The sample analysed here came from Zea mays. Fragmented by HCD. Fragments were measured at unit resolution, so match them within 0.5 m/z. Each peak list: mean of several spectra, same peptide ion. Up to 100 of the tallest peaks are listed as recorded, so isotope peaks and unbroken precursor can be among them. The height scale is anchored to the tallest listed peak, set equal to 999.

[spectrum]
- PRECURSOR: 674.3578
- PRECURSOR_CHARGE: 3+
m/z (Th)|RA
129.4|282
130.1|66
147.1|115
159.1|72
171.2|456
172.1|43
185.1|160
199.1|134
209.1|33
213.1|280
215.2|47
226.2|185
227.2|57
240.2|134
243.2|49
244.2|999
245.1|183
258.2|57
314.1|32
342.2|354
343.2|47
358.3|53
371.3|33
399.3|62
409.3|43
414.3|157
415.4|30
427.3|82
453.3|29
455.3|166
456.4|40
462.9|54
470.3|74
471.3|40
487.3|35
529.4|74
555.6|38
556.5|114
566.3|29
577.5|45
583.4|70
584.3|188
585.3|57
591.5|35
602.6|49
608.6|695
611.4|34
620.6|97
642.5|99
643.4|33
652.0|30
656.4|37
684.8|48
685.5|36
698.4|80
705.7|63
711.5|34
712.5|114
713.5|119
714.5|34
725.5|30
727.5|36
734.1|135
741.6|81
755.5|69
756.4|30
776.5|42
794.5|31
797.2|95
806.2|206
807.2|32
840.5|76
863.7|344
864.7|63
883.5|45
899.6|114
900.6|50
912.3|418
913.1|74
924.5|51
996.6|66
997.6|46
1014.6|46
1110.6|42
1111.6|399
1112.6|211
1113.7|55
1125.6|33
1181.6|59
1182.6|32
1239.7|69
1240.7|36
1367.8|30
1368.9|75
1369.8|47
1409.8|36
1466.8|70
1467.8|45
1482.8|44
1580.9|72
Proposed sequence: VVPDEIEKPDWALDGIPK
Assignment confidence: 99%
PTMs: none; Molecular formula: C93H145N21O29; Monoisotopic mass: 2020.0517 Da; Explained intensity: 55%
Ions assigned: 130.1 is y1-NH3, 147.1 is y1, 159.1 is immonium W, 171.2 is a2, 199.1 is b2, 226.2 is y2-H2O, 244.2 is y2, 414.3 is y4, 415.4 is y4 13C, 529.4 is y5, 556.5 is y10++, 608.6 is y16+++, 620.6 is y11++, 642.5 is y6, 643.4 is y6 13C, 713.5 is y7, 714.5 is y7 13C, 741.6 is y13++, 797.2 is y14-H2O++, 806.2 is y14++, 863.7 is y15++, 899.6 is y8, 900.6 is y8 13C, 912.3 is y16++, 996.6 is y9-H2O, 1014.6 is y9, 1111.6 is y10, 1112.6 is y10 13C, 1239.7 is y11, 1240.7 is y11 13C, 1368.9 is y12, 1369.8 is y12 13C